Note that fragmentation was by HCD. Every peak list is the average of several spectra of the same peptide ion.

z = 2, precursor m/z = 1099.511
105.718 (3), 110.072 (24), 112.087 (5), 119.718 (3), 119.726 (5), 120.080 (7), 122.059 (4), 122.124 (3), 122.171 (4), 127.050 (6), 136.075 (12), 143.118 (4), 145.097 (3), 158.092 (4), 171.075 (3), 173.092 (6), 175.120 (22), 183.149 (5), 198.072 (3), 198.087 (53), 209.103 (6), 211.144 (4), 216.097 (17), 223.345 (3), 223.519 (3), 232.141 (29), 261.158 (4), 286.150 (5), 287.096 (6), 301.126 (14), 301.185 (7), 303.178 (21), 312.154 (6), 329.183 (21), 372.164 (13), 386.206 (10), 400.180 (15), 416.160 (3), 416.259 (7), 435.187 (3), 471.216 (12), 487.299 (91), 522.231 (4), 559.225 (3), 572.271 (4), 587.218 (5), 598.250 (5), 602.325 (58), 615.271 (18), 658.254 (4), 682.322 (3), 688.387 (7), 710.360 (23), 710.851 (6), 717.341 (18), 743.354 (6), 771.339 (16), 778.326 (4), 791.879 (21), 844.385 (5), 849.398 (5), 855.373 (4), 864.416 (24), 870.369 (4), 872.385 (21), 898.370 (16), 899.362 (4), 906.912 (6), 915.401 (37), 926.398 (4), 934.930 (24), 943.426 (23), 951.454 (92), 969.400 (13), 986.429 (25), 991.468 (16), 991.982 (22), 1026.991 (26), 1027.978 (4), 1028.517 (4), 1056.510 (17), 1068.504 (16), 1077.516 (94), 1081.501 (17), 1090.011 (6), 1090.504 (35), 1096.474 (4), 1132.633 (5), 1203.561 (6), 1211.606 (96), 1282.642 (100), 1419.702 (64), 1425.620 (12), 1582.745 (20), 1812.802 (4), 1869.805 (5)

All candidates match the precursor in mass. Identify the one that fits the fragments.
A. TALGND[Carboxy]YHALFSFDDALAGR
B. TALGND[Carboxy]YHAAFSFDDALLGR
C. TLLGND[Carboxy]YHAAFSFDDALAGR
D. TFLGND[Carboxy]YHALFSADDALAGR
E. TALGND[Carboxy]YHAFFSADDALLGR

A, peptide TALGND[Carboxy]YHALFSFDDALAGR. Tally of matched b and y ions: 16 for A, 9 for B, 9 for C, 8 for D and 9 for E.

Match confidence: 99%
Assignments: 175.120 = y1 +R; 232.141 = y2 +G; 303.178 = y3 +A; 416.259 = y4 +L; 487.299 = y5 +A; 602.325 = y6 +D; 717.341 = y7 +D; 864.416 = y8 +F; 951.454 = y9 +S; 1211.606 = y11 +LF; 1282.642 = y12 +A; 1419.702 = y13 +H; 710.360 = y13^2; 1582.745 = y14 +Y; 791.879 = y14^2; 173.092 = b2 +TA; 158.092 = y1-NH3; 286.150 = y3-NH3; 1081.501 = y10-NH3; 598.250 = b6-H2O; 898.370 = b8-H2O; 899.362 = b8-NH3; 969.400 = b9-H2O; 615.271 = b11-H2O^2; 145.097 = a2; 1090.504 = precursor-H2O^2; 209.103 = int HA; 261.158 = int LF; 301.126 = int YH; 372.164 = int YHA; 110.072 = immonium H; 112.087 = immonium R-NH3; 120.080 = immonium F; 136.075 = immonium Y; 710.851 = y13^2 M+1